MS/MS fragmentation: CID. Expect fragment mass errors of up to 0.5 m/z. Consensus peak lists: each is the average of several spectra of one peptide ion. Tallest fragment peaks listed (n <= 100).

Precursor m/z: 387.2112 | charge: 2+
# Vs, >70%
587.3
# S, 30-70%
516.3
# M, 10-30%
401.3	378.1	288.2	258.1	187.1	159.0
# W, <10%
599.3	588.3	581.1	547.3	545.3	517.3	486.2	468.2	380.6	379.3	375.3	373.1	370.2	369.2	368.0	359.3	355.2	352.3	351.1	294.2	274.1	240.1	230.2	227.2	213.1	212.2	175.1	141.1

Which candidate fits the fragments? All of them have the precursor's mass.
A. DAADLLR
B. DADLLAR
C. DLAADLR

Which one? A, DAADLLR. The counts of b and y ions that match are 11 for A, 6 for B and 5 for C.

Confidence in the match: 99%
Fragment ions:
587.3,y5
516.3,y4
187.1,b2
378.1,precursor-H2O++
258.1,b3
401.3,y3
159.0,a2
288.2,y2
373.1,b4
175.1,y1
468.2,b5-H2O
599.3,b6
486.2,b5
240.1,b3-H2O
517.3,y4 iso1
355.2,b4-H2O
230.2,a3
588.3,y5 iso1